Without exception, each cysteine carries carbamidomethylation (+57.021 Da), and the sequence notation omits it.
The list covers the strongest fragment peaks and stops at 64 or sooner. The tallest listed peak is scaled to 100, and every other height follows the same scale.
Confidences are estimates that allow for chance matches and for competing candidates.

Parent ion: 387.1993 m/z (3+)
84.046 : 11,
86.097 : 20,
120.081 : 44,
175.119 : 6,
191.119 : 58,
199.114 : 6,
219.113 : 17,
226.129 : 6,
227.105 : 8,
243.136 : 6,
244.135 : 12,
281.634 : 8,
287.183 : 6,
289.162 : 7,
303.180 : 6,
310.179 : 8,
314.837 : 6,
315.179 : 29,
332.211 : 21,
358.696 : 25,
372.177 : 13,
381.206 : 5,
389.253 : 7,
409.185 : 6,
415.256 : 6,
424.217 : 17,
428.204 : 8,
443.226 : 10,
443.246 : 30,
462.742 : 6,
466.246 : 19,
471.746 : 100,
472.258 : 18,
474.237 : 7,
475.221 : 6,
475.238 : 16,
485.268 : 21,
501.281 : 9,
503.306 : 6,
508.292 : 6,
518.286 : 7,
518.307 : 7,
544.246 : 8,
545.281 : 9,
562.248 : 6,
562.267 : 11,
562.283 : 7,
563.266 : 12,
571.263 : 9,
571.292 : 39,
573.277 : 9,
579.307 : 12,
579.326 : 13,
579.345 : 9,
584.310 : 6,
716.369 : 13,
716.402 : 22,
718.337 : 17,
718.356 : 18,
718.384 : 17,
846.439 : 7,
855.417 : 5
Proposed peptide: IEELLSGENR
Est. probability: 90%
Formula: C48H82N14O19 | Calculated mass: 1158.5881 Da | Intensity explained: 14% | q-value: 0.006 | Protein: Probable ATP-dependent RNA helicase DDX56 (DDX56, Q9NY93) | Location: 400-409 | Protein's organism: Homo sapiens | Order taken from the database: I1-E2, G7-E8
Assignments: {"84.046": "immonium E-H2O", "86.097": "immonium L/I", "175.119": "y1", "243.136": "b2", "281.634": "y5++", "289.162": "y2", "372.177": "b3", "381.206": "precursor-H2O+++", "475.221": "y4", "485.268": "b4", "544.246": "y5-H2O", "562.267": "y5"}

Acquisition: Sampled organism(s): Homo sapiens. Sample conditions: material: induced pluripotent stem cells; strain: 32R1-P32. Protease used: trypsin. Source instrument: TripleTOF 5600.